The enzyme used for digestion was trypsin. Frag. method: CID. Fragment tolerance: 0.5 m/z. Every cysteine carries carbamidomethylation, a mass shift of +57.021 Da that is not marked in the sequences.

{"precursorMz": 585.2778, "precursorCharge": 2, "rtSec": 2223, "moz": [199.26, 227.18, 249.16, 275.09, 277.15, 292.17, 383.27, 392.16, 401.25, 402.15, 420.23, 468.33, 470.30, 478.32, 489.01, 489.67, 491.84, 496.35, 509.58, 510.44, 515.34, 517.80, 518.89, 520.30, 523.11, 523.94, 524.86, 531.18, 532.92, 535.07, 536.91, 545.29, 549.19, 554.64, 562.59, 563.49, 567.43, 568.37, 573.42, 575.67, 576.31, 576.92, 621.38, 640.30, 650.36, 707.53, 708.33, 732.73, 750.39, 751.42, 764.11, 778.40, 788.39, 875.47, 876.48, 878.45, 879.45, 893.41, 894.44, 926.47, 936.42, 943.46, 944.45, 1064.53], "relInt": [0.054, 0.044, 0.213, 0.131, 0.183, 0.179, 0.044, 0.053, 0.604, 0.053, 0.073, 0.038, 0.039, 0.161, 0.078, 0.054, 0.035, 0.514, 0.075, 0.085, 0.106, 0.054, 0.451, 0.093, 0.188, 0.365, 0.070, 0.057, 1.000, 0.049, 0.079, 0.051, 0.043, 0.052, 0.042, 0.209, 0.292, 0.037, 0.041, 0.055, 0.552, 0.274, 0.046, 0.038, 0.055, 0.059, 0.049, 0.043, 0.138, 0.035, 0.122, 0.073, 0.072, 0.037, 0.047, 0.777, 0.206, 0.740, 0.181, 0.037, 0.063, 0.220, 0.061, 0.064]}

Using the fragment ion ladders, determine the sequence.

Precursor record: m/z 585.2778 | charge 2+ | neutral mass 1168.541 Da.

y ladder as read from the C-terminus, with water plus a proton (19.018) as the base:
y2 292.17: +273.15 = a gap consistent with C(+57.02) + L/I, or S + W
y3 420.23: +128.06 = K/Q
y4 549.19: +128.96 = E
y5 650.36: +101.17 = T
y6 778.40: +128.04 = K/Q
y7 893.41: +115.01 = D
Difference between MH+ and the last y ion: 276.14 = a gap consistent with E + F, or E + M(+15.99), or L/I + Y

Here is the b series, read from the N-terminus and starting from a proton (1.007):
b2 277.15: +276.14 = a gap consistent with E + F, or E + M(+15.99), or L/I + Y
b3 392.16: +115.01 = D
b4 520.30: +128.14 = K/Q
b5 621.38: +101.08 = T
b6 750.39: +129.01 = E
b7 878.45: +128.06 = K/Q
b8 1064.53: +186.08 = W
MH+ minus water minus the last b ion: 87.01 = S

Combined: (276.14 Da)D(K/Q)TE(K/Q)WS. These steps give only the mass of each gap.

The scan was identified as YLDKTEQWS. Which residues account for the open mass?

YL weighs 276.147, for the gap of 276.14.
Calculated mass 1168.540 Da; observed 1168.541 Da.

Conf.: 0.99
Fragment assignments: a2 = 249.16, y2-NH3 = 275.09, b2 = 277.15, y2 = 292.17, b3 = 392.16, y3 = 420.23, b4 = 520.30, y4-H2O = 531.18, b8++ = 532.92, y4 = 549.19, p-H2O++ = 576.31, b5 = 621.38, y5 = 650.36, b6 = 750.39, b6 isotope = 751.42, y6 = 778.40, y7-H2O = 875.47, y7-NH3 = 876.48, b7 = 878.45, b7 isotope = 879.45, y7 = 893.41, y7 isotope = 894.44, b8 = 1064.53